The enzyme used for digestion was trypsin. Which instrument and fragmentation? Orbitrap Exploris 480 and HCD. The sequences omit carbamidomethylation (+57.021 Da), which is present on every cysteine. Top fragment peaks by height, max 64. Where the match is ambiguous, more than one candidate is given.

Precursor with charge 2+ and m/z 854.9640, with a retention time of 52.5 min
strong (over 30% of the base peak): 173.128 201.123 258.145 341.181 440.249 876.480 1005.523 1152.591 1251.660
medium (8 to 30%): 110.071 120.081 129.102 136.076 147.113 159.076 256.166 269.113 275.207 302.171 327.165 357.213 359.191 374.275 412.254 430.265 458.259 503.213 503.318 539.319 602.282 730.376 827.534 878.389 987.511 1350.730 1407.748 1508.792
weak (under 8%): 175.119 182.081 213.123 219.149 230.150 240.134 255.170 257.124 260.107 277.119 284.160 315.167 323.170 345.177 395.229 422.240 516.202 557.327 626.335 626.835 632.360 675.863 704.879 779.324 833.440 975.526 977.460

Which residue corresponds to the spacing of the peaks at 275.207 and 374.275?
Measured gap 99.068 versus residue mass 99.068: a match to valine (V).

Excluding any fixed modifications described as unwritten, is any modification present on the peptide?
Nope.

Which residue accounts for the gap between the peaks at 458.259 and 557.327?
Difference 99.068, in line with valine (V) (residue mass 99.068).

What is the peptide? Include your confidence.
SLTGVVFEPFEEVKK
Chance of being right: 99%

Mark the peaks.
y9 = 1152.591, y10 = 1251.660, y7 = 876.480, a2 = 173.128, b4-H2O = 341.181, b2 = 201.123, y8 = 1005.523, b5-H2O = 440.249, internal TGV = 258.145, y1-H2O = 129.102, b4 = 359.191, b5 = 458.259, y12 = 1407.748, internal PFEEV = 602.282, a5 = 430.265, internal EPFE = 503.213, b3 = 302.171, y13 = 1508.792, y2 = 275.207, y8-H2O = 987.511, internal TG = 159.076, y11 = 1350.730, imm(F) = 120.081, y1 = 147.113, internal EVK = 357.213, internal PFEEVK = 730.376, y3 = 374.275, b6-H2O = 539.319, internal GVV = 256.166, y4 = 503.318, b6 = 557.327, y5 = 632.360, internal FE = 277.119, b3-H2O = 284.160, y10++ isotope = 626.835, internal TGV-H2O = 240.134, y10++ = 626.335, y11++ = 675.863, b8 = 833.440

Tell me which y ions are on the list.
y1, y2, y3, y4, y5, y7, y8, y9, y10, y11, y12 and y13.